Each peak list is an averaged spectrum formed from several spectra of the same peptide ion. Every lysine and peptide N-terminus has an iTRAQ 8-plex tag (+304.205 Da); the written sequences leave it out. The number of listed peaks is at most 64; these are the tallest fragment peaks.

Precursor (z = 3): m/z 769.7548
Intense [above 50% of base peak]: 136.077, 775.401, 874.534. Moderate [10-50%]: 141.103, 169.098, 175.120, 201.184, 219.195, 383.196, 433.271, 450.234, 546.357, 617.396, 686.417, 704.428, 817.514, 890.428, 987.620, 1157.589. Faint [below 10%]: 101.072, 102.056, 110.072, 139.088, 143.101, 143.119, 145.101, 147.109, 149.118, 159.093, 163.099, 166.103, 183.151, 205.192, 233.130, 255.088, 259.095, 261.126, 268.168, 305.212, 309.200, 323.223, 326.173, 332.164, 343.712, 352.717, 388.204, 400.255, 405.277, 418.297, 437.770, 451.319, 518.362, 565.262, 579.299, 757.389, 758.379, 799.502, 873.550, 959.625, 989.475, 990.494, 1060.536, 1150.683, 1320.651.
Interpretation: QIASLGIYPAVDPLDSTSR
Reliability: very high, 99%
Modifications: only the fixed ones; Calculated monoisotopic mass: 2306.2425 Da; Explained intensity: 81%; Cleavages seen: 14 of 18; From protein: ATP synthase subunit beta (atpD, P0ABB4); Residues: 325-343; Taxon: Escherichia coli; Stretches of unproven order: A10-V11, P13-L14, S16-S18
Interpreted peaks: [(136.077, "Imm-Y"), (775.401, "y7"), (874.534, "b6"), (169.098, "int(PA)"), (1157.589, "y11"), (433.271, "b1"), (450.234, "y4"), (987.620, "b7"), (141.103, "int(PA-CO)"), (546.357, "b2"), (704.428, "b4"), (617.396, "b3"), (383.196, "int(PAVD)"), (890.428, "y8"), (175.120, "y1"), (686.417, "b4-H2O"), (817.514, "b5"), (1060.536, "y10"), (268.168, "int(PAV)"), (305.212, "cleaved tag"), (1150.683, "b8"), (565.262, "y5"), (959.625, "a7"), (326.173, "int(DPL)"), (579.299, "y11²⁺"), (261.126, "int(YP)"), (799.502, "b5-H2O"), (758.379, "y7-NH3"), (757.389, "y7-H2O"), (233.130, "int(YP-CO)"), (1320.651, "y12"), (388.204, "y7²⁺"), (332.164, "int(YPA)"), (101.072, "Imm-Q"), (518.362, "a2"), (405.277, "a1")]

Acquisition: Sample species: Escherichia coli. Dissociation method: HCD.